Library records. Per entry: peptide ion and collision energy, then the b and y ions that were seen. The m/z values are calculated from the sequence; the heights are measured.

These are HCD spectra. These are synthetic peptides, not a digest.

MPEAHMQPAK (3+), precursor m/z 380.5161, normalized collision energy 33
Peak: 147.113, Intensity: 59 (y1)
Peak: 218.150, Intensity: 28 (y2)
Peak: 229.101, Intensity: 2 (b2)
Peak: 283.623, Intensity: 3 (b5++)
Peak: 315.203, Intensity: 100 (y3)
Peak: 356.184, Intensity: 29 (y6++)
Peak: 391.703, Intensity: 19 (y7++)
Peak: 413.173, Intensity: 2 (b7++)
Peak: 429.180, Intensity: 2 (b4)
Peak: 443.261, Intensity: 9 (y4)
Peak: 456.224, Intensity: 10 (y8++)
Peak: 504.750, Intensity: 26 (y9++)
Peak: 566.239, Intensity: 34 (b5)
Peak: 574.302, Intensity: 33 (y5)
Peak: 711.361, Intensity: 23 (y6)
Peak: 782.398, Intensity: 32 (y7)
Peak: 911.440, Intensity: 20 (y8)

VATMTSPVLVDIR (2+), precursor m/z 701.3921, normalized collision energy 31
Peak: 171.113, Intensity: 18 (b2)
Peak: 175.119, Intensity: 7 (y1)
Peak: 272.160, Intensity: 34 (b3)
Peak: 288.203, Intensity: 60 (y2)
Peak: 403.230, Intensity: 10 (y3)
Peak: 406.255, Intensity: 9 (y7++)
Peak: 449.771, Intensity: 2 (y8++)
Peak: 502.298, Intensity: 7 (y4)
Peak: 504.249, Intensity: 2 (b5)
Peak: 591.281, Intensity: 2 (b6)
Peak: 615.382, Intensity: 11 (y5)
Peak: 714.451, Intensity: 5 (y6)
Peak: 811.504, Intensity: 100 (y7)
Peak: 898.536, Intensity: 65 (y8)
Peak: 999.583, Intensity: 81 (y9)
Peak: 1130.624, Intensity: 20 (y10)
Peak: 1231.672, Intensity: 14 (y11)
Peak: 1302.709, Intensity: 2 (y12)

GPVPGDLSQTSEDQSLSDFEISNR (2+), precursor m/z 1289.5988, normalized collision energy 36
Peak: 155.081, Intensity: 86 (b2)
Peak: 175.119, Intensity: 28 (y1)
Peak: 254.150, Intensity: 11 (b3)
Peak: 289.162, Intensity: 10 (y2)
Peak: 376.194, Intensity: 64 (y3)
Peak: 489.278, Intensity: 40 (y4)
Peak: 618.321, Intensity: 22 (y5)
Peak: 765.389, Intensity: 100 (y6)
Peak: 880.416, Intensity: 24 (y7)
Peak: 967.448, Intensity: 50 (y8)
Peak: 1080.532, Intensity: 23 (y9)
Peak: 1163.027, Intensity: 8 (y21++)
Peak: 1167.564, Intensity: 39 (y10)
Peak: 1295.623, Intensity: 50 (y11)
Peak: 1410.650, Intensity: 31 (y12)
Peak: 1539.692, Intensity: 9 (y13)
Peak: 1727.772, Intensity: 21 (y15)
Peak: 1942.862, Intensity: 12 (y17)

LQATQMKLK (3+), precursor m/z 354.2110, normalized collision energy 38
Peak: 147.113, Intensity: 100 (y1)
Peak: 242.150, Intensity: 19 (b2)
Peak: 260.197, Intensity: 68 (y2)
Peak: 313.187, Intensity: 5 (b3)
Peak: 388.292, Intensity: 32 (y3)
Peak: 401.218, Intensity: 4 (b7++)
Peak: 519.332, Intensity: 33 (y4)
Peak: 647.391, Intensity: 9 (y5)
Peak: 748.439, Intensity: 8 (y6)

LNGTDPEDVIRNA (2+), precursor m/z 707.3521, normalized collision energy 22
Peak: 204.098, Intensity: 7 (y2)
Peak: 228.134, Intensity: 22 (b2)
Peak: 285.156, Intensity: 7 (b3)
Peak: 360.199, Intensity: 27 (y3)
Peak: 386.203, Intensity: 8 (b4)
Peak: 457.241, Intensity: 9 (y8++)
Peak: 473.283, Intensity: 14 (y4)
Peak: 501.230, Intensity: 44 (b5)
Peak: 593.789, Intensity: 14 (y11++)
Peak: 605.807, Intensity: 22 (b11++)
Peak: 650.810, Intensity: 17 (y12++)
Peak: 662.828, Intensity: 38 (b12++)
Peak: 687.378, Intensity: 13 (y6)
Peak: 913.474, Intensity: 100 (y8)
Peak: 1028.501, Intensity: 22 (y9)
Peak: 1129.548, Intensity: 15 (y10)
Peak: 1186.570, Intensity: 35 (y11)

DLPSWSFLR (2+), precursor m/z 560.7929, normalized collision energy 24
Peak: 175.119, Intensity: 1 (y1)
Peak: 229.118, Intensity: 6 (b2)
Peak: 288.203, Intensity: 1 (y2)
Peak: 326.171, Intensity: 1 (b3)
Peak: 354.695, Intensity: 1 (y5++)
Peak: 398.211, Intensity: 1 (y6++)
Peak: 413.203, Intensity: 1 (b4)
Peak: 435.271, Intensity: 1 (y3)
Peak: 446.737, Intensity: 100 (y7++)
Peak: 503.279, Intensity: 1 (y8++)
Peak: 522.303, Intensity: 4 (y4)
Peak: 599.282, Intensity: 1 (b5)
Peak: 708.383, Intensity: 6 (y5)
Peak: 795.415, Intensity: 6 (y6)
Peak: 892.468, Intensity: 23 (y7)

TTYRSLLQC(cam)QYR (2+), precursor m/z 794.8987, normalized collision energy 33
Peak: 175.119, Intensity: 65 (y1)
Peak: 203.103, Intensity: 23 (b2)
Peak: 338.182, Intensity: 16 (y2)
Peak: 366.166, Intensity: 3 (b3)
Peak: 466.241, Intensity: 13 (y3)
Peak: 482.267, Intensity: 5 (b8++)
Peak: 522.267, Intensity: 33 (b4)
Peak: 562.282, Intensity: 7 (b9++)
Peak: 612.319, Intensity: 12 (y9++)
Peak: 626.271, Intensity: 38 (y4)
Peak: 693.851, Intensity: 20 (y10++)
Peak: 722.383, Intensity: 28 (b6)
Peak: 744.375, Intensity: 11 (y11++)
Peak: 754.330, Intensity: 61 (y5)
Peak: 835.467, Intensity: 48 (b7)
Peak: 867.414, Intensity: 66 (y6)
Peak: 963.526, Intensity: 56 (b8)
Peak: 980.498, Intensity: 37 (y7)
Peak: 1067.530, Intensity: 100 (y8)
Peak: 1123.556, Intensity: 16 (b9)
Peak: 1223.631, Intensity: 10 (y9)
Peak: 1251.615, Intensity: 22 (b10)
Peak: 1386.695, Intensity: 20 (y10)
Peak: 1414.678, Intensity: 17 (b11)